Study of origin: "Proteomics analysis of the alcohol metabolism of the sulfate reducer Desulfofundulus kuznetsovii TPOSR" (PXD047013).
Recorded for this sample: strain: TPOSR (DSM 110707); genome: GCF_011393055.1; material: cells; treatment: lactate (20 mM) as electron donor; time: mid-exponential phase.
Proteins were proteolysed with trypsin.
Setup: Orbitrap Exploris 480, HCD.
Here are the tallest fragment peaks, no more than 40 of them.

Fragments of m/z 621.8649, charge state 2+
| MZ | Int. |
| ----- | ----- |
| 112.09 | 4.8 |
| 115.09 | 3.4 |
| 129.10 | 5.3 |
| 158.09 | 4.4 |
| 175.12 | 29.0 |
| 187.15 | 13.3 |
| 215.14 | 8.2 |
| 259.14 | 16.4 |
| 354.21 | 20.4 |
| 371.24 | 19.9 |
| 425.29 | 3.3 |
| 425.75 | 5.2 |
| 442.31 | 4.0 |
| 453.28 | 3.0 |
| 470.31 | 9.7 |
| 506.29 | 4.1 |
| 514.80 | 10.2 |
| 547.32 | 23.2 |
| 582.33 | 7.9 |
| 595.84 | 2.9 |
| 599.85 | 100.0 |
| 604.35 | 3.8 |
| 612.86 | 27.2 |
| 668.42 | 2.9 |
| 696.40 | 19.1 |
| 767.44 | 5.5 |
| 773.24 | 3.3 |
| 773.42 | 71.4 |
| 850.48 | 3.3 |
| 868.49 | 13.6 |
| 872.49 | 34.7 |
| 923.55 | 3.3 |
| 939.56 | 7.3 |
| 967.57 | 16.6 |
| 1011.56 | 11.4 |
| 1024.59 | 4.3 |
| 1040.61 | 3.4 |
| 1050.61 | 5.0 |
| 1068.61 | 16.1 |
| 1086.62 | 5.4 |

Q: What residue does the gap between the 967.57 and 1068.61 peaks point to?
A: A gap of 101.04 fits threonine (T), residue mass 101.05.

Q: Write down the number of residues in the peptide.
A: Residues: 11.

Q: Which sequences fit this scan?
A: TLRVPEATVTR
Reliability: very strong

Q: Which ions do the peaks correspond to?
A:
- y1, 175.12
- y5, 547.32
- y7, 773.42
- y8, 872.49
- y9++, 514.80
- b2, 215.14
- b3, 371.24
- b4, 470.31
- b6, 696.40
- b7, 767.44
- b8, 868.49
- b9, 967.57
- b10, 1068.61
- y1-NH3, 158.09
- y2-NH3, 259.14
- y9-NH3, 1011.56
- y9-NH3++, 506.29
- b3-NH3, 354.21
- b8-H2O, 850.48
- b8-H2O++, 425.75
- b10-H2O, 1050.61
- a2, 187.15
- a4, 442.31
- a6, 668.42
- a9, 939.56
- a10, 1040.61
- parent-H2O++, 612.86
- imm R-NH3, 112.09

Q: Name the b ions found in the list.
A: b2, b3, b4, b6, b7, b8, b9 and b10.

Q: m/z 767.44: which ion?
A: m/z 767.44 is assigned as b7, that is, the first 7 residues (TLRVPEA), charge 1+.

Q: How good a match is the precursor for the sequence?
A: A theoretical m/z of 621.8619 puts the error at +4.9 ppm.